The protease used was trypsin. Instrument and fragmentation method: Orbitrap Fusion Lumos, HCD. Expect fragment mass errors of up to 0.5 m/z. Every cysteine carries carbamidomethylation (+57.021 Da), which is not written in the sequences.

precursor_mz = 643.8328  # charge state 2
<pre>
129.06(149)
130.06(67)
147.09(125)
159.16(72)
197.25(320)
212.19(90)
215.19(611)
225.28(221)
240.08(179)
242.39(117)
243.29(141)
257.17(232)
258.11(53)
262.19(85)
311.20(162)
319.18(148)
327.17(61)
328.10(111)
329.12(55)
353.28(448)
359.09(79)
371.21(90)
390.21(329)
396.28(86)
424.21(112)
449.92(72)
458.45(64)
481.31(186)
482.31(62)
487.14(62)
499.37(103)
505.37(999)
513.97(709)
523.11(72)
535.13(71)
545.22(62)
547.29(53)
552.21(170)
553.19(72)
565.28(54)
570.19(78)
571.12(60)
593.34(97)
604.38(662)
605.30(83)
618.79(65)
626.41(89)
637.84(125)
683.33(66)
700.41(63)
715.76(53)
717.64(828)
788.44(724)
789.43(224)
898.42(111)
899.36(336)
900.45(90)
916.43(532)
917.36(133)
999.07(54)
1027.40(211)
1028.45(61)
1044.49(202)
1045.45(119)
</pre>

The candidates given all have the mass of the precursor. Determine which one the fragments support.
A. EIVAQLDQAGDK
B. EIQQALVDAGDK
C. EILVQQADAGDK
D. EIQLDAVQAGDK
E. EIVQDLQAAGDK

B, which is EIQQALVDAGDK. Matches among the b and y ions: 7 for A, 18 for B, 8 for C, 10 for D and 7 for E.

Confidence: 0.99
Peak identities: 505.37 -> y5, 717.64 -> y7, 788.44 -> y8, 604.38 -> y6, 215.19 -> a2, 916.43 -> y9, 353.28 -> b3-18, 390.21 -> y4, 789.43 -> y8 13C, 225.28 -> b2-18, 1044.49 -> y10, 481.31 -> b4-18, 552.21 -> b5-18, 129.06 -> y1-18, 319.18 -> y3, 243.29 -> b2, 917.36 -> y9 13C, 147.09 -> y1, 1045.45 -> y10 13C, 898.42 -> y9-18, 499.37 -> b4, 371.21 -> b3, 262.19 -> y2, 605.30 -> y6 13C, 570.19 -> b5, 683.33 -> b6, 700.41 -> y7-17, 487.14 -> y5-18